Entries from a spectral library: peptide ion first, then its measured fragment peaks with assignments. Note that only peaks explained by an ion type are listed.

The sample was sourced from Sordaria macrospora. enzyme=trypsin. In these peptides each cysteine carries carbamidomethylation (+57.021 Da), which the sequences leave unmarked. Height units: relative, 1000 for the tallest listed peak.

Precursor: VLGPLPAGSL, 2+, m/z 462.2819
70.066;350(Imm-P) 72.081;321(Imm-V)
86.097;1000(Imm-L/I) 132.102;775(y(1))
141.102;144(int. PA-CO) 145.061;87(int. GS)
155.081;201(int. GP) 169.097;296(int. PA)
183.149;123(int. PL-CO) 185.165;601(a(2))
201.124;117(y(2)-H2O) 211.143;114(int. PL)
213.160;259(b(2)) 219.134;359(y(2))
226.118;239(int. PAG) 258.145;90(y(3)-H2O)
268.165;330(int. LGP) 276.156;96(y(3))
313.150;255(int. PAGS) 329.181;86(y(4)-H2O)
347.190;63(y(4)) 367.235;135(b(4))
381.249;207(int. LGPL) 426.234;433(y(5)-H2O)
436.254;75(int. PLPAG) 444.244;989(y(5))
452.322;264(a(5)) 480.317;261(b(5))
693.390;58(y(8)-H2O)
Chance of being right: 0.99

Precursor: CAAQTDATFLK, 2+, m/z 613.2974
86.097;149(Imm-L/I) 120.081;109(Imm-F)
129.102;138(y(1)-H2O) 130.087;84(y(1)-NH3)
133.043;248(a(1)) 147.113;160(y(1))
200.104;66(int. AQ) 204.080;1000(a(2))
232.075;759(b(2)) 260.196;115(y(2))
303.111;653(b(3)) 389.166;46(int. TDAT)
407.264;135(y(3)) 431.172;38(b(4))
508.314;126(y(4)) 579.351;213(y(5))
604.295;60(prec-H2O 2+) 694.379;188(y(6))
795.425;497(y(7)) 905.472;58(y(8)-H2O)
906.458;237(y(8)-NH3) 923.476;302(y(8))
976.514;57(y(9)-H2O) 977.497;49(y(9)-NH3)
994.518;844(y(9)) 1065.552;110(y(10))
Chance of being right: 0.99

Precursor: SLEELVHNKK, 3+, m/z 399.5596
84.043;64(Imm-E-H2O) 84.081;199(Imm-K-NH3)
86.097;430(Imm-L/I) 87.056;76(Imm-N)
102.055;81(Imm-E) 110.072;192(Imm-H)
129.102;300(y(1)-H2O) 130.086;59(y(1)-NH3)
147.112;97(y(1)) 173.128;1000(a(2))
201.123;103(b(2)) 215.139;69(int. LE-CO)
231.097;79(int. EE-CO) 241.083;64(int. EE-H2O)
243.135;32(int. LE) 252.109;74(int. HN)
259.093;116(int. EE) 275.208;25(y(2))
354.164;65(int. LEE-H2O) 369.735;52(y(6) 2+)
372.176;69(int. LEE) 380.203;38(int. HNK)
389.250;59(y(3)) 425.248;43(y(7)-H2O 2+)
434.256;37(y(7) 2+) 489.775;164(y(8)-H2O 2+)
490.264;36(y(8)-NH3 2+) 498.777;107(y(8) 2+)
526.308;213(y(4)) 625.373;112(y(5))
738.458;110(y(6))
Chance of being right: 0.99

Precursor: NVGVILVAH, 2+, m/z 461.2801
72.081;330(Imm-V) 86.097;340(Imm-L/I)
87.055;34(a(1)) 110.072;68(Imm-H)
156.077;320(y(1)) 185.165;27(int. VI-CO)
186.124;1000(a(2)) 209.103;30(y(2)-H2O)
213.160;32(int. VI) 214.118;297(b(2))
227.114;309(y(2)) 227.175;35(int. IL)
270.181;168(int. GVI) 271.141;102(b(3))
326.182;121(y(3)) 326.241;29(int. VIL)
383.265;131(int. GVIL) 439.265;85(y(4))
552.352;92(y(5)) 708.440;161(y(7))
Chance of being right: 0.99